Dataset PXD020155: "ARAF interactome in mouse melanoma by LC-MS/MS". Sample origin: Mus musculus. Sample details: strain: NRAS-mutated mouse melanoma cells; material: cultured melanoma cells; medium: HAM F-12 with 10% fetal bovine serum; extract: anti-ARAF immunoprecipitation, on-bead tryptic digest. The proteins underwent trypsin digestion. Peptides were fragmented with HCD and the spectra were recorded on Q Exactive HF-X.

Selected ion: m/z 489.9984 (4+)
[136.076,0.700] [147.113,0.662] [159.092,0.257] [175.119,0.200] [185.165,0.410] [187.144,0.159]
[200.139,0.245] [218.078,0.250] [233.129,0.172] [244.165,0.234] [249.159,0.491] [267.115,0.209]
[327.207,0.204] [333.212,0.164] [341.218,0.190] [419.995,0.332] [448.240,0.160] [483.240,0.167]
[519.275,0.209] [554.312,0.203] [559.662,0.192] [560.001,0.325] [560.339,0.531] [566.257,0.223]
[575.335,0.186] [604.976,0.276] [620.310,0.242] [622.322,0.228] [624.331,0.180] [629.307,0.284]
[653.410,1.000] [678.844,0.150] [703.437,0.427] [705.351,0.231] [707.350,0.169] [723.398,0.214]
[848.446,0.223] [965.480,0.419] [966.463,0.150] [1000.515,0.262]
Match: GSLRQQANHPYWADSVK
ID confidence: probable
Alternatives: none
Formula: C86H129N27O26 | Calculated mass: 1955.9602 Da | Observed mass: 1955.964 Da | Residues whose order the peaks leave open: G1-S2, L3-H9, P10-Y11, S15-V16
Peak identities:
147.11 y_1 +K
333.21 y_3 +SV
448.24 y_4 +D
519.28 y_5 +A
705.35 y_6 +W
965.48 y_8 +PY
483.24 y_8++
604.98 y_15+++
136.08 Y immonium
159.09 W immonium